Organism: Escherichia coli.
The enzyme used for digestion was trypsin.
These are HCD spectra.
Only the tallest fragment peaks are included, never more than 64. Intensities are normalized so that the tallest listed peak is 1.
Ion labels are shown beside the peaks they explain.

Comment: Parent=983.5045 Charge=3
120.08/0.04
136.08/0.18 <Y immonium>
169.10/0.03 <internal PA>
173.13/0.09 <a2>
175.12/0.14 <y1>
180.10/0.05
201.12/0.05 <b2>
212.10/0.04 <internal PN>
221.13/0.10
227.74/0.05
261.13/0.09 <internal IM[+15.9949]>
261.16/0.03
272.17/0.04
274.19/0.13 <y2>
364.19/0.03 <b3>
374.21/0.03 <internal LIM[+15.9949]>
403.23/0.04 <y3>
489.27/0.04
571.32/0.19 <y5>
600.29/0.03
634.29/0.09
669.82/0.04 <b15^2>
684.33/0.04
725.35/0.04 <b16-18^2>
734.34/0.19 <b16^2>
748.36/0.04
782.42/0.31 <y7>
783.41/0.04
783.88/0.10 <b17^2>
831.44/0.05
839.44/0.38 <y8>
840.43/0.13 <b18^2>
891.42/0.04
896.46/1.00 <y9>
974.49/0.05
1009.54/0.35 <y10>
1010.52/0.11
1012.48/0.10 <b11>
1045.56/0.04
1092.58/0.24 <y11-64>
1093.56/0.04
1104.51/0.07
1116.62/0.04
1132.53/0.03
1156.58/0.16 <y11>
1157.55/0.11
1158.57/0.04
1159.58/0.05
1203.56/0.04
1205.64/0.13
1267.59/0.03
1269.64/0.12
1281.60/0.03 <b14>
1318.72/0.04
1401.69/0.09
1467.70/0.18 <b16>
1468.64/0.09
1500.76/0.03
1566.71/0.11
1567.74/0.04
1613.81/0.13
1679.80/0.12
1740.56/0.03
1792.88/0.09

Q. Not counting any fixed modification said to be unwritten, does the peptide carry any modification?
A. Yes, the peptide carries oxidation on M20.

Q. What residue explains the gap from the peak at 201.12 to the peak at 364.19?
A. The gap comes to 163.07. The residue that fits is tyrosine (Y), residue mass 163.06.

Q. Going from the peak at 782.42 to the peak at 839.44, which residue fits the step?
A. The observed gap, 57.02, agrees with the residue mass of glycine (G), 57.02.

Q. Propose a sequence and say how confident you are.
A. SLYAGAAHGPSPTAGEVLIM[+15.9949]LGGPNPAEVR, almost certain, 99%

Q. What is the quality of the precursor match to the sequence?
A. Referenced to the computed m/z of 983.5027, the error is +1.9 ppm.